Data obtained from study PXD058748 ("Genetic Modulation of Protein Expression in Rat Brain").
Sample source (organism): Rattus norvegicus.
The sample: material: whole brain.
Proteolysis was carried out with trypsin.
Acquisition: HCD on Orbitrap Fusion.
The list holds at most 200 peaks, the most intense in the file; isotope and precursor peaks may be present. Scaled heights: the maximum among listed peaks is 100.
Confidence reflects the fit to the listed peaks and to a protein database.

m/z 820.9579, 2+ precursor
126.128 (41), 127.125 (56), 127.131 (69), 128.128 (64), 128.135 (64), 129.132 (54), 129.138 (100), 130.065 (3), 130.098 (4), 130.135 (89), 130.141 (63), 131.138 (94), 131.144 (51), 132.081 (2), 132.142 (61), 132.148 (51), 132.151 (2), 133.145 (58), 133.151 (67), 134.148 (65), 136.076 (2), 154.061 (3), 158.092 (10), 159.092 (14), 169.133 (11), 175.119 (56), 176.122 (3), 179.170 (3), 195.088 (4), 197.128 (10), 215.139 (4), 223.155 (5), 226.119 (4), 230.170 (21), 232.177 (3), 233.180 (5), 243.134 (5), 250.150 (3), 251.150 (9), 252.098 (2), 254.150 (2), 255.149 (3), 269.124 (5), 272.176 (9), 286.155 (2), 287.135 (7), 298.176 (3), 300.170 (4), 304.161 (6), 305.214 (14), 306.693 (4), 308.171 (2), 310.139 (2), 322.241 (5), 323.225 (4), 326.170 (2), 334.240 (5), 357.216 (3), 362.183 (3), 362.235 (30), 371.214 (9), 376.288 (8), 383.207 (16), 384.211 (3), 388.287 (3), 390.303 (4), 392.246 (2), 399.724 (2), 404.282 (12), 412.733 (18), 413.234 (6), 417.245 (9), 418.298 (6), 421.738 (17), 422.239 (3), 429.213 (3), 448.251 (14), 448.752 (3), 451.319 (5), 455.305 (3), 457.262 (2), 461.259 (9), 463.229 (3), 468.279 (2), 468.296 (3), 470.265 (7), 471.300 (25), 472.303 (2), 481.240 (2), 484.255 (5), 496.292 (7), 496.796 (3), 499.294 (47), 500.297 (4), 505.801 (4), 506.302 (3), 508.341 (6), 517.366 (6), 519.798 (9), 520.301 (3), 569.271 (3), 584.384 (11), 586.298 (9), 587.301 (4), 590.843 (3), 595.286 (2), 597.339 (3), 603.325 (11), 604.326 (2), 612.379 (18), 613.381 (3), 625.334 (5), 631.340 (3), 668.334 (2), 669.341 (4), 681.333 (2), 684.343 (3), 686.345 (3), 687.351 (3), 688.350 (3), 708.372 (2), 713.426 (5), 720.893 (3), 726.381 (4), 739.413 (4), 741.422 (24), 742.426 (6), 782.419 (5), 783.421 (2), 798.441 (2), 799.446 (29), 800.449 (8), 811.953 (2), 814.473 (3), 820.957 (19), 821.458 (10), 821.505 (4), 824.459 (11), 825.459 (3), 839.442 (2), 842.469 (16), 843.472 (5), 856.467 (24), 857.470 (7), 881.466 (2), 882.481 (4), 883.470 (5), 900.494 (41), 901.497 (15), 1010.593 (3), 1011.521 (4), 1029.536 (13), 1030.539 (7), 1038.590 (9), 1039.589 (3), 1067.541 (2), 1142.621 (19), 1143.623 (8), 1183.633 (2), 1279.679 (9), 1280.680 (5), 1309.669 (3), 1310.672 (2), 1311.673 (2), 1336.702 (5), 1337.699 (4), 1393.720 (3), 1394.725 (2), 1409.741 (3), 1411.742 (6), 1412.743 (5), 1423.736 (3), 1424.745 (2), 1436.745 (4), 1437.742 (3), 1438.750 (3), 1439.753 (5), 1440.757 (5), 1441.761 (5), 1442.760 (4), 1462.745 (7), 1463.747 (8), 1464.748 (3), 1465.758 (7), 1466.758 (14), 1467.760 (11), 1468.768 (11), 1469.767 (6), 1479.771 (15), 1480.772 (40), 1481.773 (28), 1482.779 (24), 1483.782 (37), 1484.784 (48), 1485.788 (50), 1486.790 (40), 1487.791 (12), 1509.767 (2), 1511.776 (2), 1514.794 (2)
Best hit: [+304.2071]-GHLETPVWIER 99%
Modified residues: a TMTpro tag on the N-terminus
Elemental formula: C69[13C]7H118N18[15N]2O20
Theoretical neutral mass: 1639.9007 Da
Residues whose order the peaks leave open: none
Fragment ions:
reporter 126.128
reporter 127.125
reporter 127.131
reporter 128.128
reporter 128.135
reporter 129.132
reporter 129.138
reporter 130.135
reporter 130.141
reporter 131.138
reporter 131.144
reporter 132.142
reporter 132.148
reporter 132.151
reporter 133.145
reporter 133.151
reporter 134.148
y1-NH3 158.092
W immonium 159.092
int. PV-CO 169.133
y1 175.119
y1 isotope 176.122
int. PV 197.128
int. LE-CO 215.139
int. HL-CO 223.155
int. LE 243.134
int. HL 251.150
int. WI-CO 272.176
int. VW 286.155
y2-NH3 287.135
int. TPV 298.176
int. WI 300.170
y2 304.161
intact tag 305.214
a1 334.240
b1 362.235
int. PVW 383.207
int. PVW isotope 384.211
b5-H2O++ 412.733
b5-H2O++ isotope 413.234
y3 417.245
b5++ 421.738
b5++ isotope 422.239
int. WIE 429.213
b6-H2O++ 461.259
b6++ 470.265
a2 471.300
a2 isotope 472.303
int. HLET 481.240
int. TPVW 484.255
int. PVWI 496.292
b2 499.294
b2 isotope 500.297
b7++ 519.798
b7++ isotope 520.301
a3 584.384
y4-NH3 586.298
y4-NH3 isotope 587.301
y4 603.325
y4 isotope 604.326
b3 612.379
b3 isotope 613.381
int. PVWIE 625.334
y10-H2O++ 631.340
a4 713.426
b4 741.422
b4 isotope 742.426
y6-NH3 782.419
y6-NH3 isotope 783.421
y6 799.446
y6 isotope 800.449
prec-H2O++ 811.953
a5 814.473
prec++ 820.957
prec++ isotope 821.458
b5-H2O 824.459
b5-H2O isotope 825.459
b5 842.469
b5 isotope 843.472
y7-H2O 882.481
y7-NH3 883.470
y7 900.494
y7 isotope 901.497
a7 1010.593
y8-H2O 1011.521
y8 1029.536
y8 isotope 1030.539
b7 1038.590
b7 isotope 1039.589
y9 1142.621
y9 isotope 1143.623
y10 1279.679
y10 isotope 1280.680